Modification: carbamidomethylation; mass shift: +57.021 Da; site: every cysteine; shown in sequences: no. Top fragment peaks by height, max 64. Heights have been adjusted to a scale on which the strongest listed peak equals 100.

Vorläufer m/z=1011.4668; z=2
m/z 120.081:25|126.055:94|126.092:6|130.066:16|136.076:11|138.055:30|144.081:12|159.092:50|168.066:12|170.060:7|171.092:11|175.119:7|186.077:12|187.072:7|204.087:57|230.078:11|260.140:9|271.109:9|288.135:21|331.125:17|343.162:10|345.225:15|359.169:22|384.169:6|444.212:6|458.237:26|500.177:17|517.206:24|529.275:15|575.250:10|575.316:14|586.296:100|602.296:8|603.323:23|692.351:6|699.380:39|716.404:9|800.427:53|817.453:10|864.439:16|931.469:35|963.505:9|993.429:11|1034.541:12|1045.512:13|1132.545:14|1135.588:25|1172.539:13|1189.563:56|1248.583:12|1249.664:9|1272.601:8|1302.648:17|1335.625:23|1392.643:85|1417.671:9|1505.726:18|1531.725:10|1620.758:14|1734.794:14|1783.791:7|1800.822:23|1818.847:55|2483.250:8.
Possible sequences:
#1 WTNDLGSNMTIGAVNSRGE: 90%
Elemental formula: C83H132N26O31S | Theoretical neutral mass: 2020.9273 Da | Precursor error: -4.1 ppm | Bonds covered: 6 of 18 | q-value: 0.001 | Protein: Avidin (AVD, P02701) | Taxon: Gallus gallus | Precursor neutral mass: 2020.919 Da | Cleavage: one end was not made by the enzyme
Explained peaks:
m/z 120.081:25 [?]|126.055:94 [?]|126.092:6 [?]|130.066:16 [?]|136.076:11 [?]|138.055:30 [?]|144.081:12 [?]|159.092:50 [imm(W)]|168.066:12 [?]|170.060:7 [?]|171.092:11 [?]|175.119:7 [?]|186.077:12 [?]|187.072:7 [y2-H2O]|204.087:57 [?]|230.078:11 [?]|260.140:9 [a2]|271.109:9 [?]|288.135:21 [b2]|331.125:17 [internal-TND]|343.162:10 [?]|345.225:15 [?]|359.169:22 [?]|384.169:6 [b3-H2O]|444.212:6 [?]|458.237:26 [?]|500.177:17 [b4-NH3]|517.206:24 [b4]|529.275:15 [?]|575.250:10 [?]|575.316:14 [?]|586.296:100 [?]|602.296:8 [?]|603.323:23 [?]|692.351:6 [?]|699.380:39 [?]|716.404:9 [?]|800.427:53 [?]|817.453:10 [?]|864.439:16 [?]|931.469:35 [?]|963.505:9 [?]|993.429:11 [?]|1034.541:12 [?]|1045.512:13 [?]|1132.545:14 [?]|1135.588:25 [?]|1172.539:13 [?]|1189.563:56 [?]|1248.583:12 [y12]|1249.664:9 [?]|1272.601:8 [?]|1302.648:17 [?]|1335.625:23 [y13]|1392.643:85 [y14]|1417.671:9 [?]|1505.726:18 [y15]|1531.725:10 [?]|1620.758:14 [y16]|1734.794:14 [y17]|1783.791:7 [?]|1800.822:23 [b17-NH3]|1818.847:55 [?]|2483.250:8 [?].

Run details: The sample under study is from Homo sapiens. Experimental condition: strain: HEK293T; material: cell lysate pulldown; extract: neutravidin affinity pulldown. Protease used: trypsin. Mass spectrometer used: Orbitrap Exploris 480. The peak lists were processed by MaxQuant, which moves fragments of known charge to their 1+ m/z.